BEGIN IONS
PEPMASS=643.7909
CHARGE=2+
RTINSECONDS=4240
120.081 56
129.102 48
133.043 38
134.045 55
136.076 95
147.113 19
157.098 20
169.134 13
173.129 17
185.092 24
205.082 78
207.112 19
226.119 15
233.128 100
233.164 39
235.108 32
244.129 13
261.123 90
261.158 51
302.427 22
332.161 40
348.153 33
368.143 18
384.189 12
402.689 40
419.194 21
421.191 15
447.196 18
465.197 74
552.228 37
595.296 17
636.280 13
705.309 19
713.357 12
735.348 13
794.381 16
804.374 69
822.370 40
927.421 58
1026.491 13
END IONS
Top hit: FLC(cam)TGGVSPYAD, probability 99%
PTMs: carbamidomethylation on C3
Chemical formula: C57H83N13O19S
Theoretical neutral mass: 1285.5649 Da
Error: +1.8 ppm
Share of listed intensity explained: 82%
From protein: Complement factor B (CFB, P00751)
Position in protein: 680-691
Residues the ladder does not order: F1-L2, T4-G6
What each peak is: 134.045 (y1); 205.082 (y2); 368.143 (y3); 465.197 (y4); 552.228 (y5); 261.158 (b2); 421.191 (b3); 636.280 (b6); 735.348 (b7); 822.370 (b8); 804.374 (b8-H2O); 233.164 (a2); 794.381 (a8); 129.102 (int. GV-CO); 157.098 (int. GV); 185.092 (int. SP); 207.112 (int. YA-CO); 226.119 (int. GVS-H2O); 233.128 (int. PY-CO); 235.108 (int. YA); 244.129 (int. GVS); 261.123 (int. PY); 332.161 (int. PYA); 348.153 (int. SPY); 419.194 (int. SPYA); 120.081 (F immonium); 133.043 (C(cam) immonium); 136.076 (Y immonium)

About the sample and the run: The sample was sourced from Homo sapiens. Recorded for this sample: material: synovial fluid; clinical group: knee osteoarthritis. Digestion protease: trypsin. Acquired on Q Exactive HF-X with HCD.